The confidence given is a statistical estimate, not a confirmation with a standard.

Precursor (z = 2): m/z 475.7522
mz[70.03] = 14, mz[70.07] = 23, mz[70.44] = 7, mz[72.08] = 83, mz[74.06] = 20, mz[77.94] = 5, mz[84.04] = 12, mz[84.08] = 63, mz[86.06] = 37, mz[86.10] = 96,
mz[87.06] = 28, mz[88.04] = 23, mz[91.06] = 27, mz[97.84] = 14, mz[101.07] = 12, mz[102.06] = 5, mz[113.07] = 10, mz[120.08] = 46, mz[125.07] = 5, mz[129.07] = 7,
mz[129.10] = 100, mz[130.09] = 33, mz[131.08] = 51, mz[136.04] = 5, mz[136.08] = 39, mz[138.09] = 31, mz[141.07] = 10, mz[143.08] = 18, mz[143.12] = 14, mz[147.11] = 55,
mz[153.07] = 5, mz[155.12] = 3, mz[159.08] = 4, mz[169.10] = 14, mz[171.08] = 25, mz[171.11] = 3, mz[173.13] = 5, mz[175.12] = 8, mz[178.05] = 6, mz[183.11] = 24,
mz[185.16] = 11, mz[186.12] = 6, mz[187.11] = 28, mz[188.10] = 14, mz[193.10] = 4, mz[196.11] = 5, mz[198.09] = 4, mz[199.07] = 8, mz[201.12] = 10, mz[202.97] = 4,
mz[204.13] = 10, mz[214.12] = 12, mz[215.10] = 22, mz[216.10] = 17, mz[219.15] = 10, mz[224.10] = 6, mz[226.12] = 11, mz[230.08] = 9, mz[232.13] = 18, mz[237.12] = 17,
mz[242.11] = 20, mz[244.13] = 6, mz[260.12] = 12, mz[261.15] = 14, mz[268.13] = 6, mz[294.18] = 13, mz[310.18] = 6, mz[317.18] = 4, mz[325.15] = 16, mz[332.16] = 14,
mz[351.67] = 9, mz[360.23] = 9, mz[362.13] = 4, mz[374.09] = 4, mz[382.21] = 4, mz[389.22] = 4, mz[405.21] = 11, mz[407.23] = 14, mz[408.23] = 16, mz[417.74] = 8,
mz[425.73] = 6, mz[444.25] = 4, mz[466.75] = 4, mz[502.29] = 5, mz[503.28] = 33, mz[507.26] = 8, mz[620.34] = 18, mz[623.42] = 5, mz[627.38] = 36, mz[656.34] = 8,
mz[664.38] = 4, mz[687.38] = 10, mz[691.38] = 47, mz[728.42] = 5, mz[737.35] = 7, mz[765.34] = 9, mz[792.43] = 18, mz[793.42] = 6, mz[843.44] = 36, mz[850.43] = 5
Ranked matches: {"(+57.02)-TTALM(+15.99)VNK": 0.85}
Mods: carbamidomethylation on the N-terminus and oxidation on M5; Elemental formula: C39H71N11O14S; Calculated mass: 949.4903 Da; Bonds covered: 7 of 7; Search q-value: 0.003; Residues whose order the peaks leave open: none
Assigned peaks:
- y1-H2O, 129.10
- imm. L/I, 86.10
- imm. V, 72.08
- imm. K-NH3, 84.08
- y1, 147.11
- a1, 131.08
- y6, 691.38
- y6-CH4SO, 627.38
- y1-NH3, 130.09
- imm. N, 87.06
- imm. T, 74.06
- b2-H2O, 242.11
- a2, 232.13
- y7, 792.43
- y5, 620.34
- y2, 261.15
- int(ALM(+15.99)), 332.16
- b2, 260.12
- y3, 360.23
- y4, 507.26
- y2-NH3, 244.13
- y7-CH4SO, 728.42
- parent-H2O++, 466.75
- b4, 444.25
- b1, 159.08

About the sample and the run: The sample material stems from Flavobacterium johnsoniae. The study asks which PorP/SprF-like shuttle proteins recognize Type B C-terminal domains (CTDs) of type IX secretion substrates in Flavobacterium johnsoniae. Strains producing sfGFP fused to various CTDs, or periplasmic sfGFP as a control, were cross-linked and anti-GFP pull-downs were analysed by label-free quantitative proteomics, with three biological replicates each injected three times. The sample: strain: CJ1827 (streptomycin-resistant derivative of ATCC 17061); material: cell lysate; medium: Casitone Yeast Extract (CYE); extract: anti-GFP co-immunoprecipitation after DSSO cross-linking. Protease: trypsin. Instrument of acquisition: Q Exactive Plus. Where isotope peaks gave a fragment's charge, it was converted to its singly charged m/z.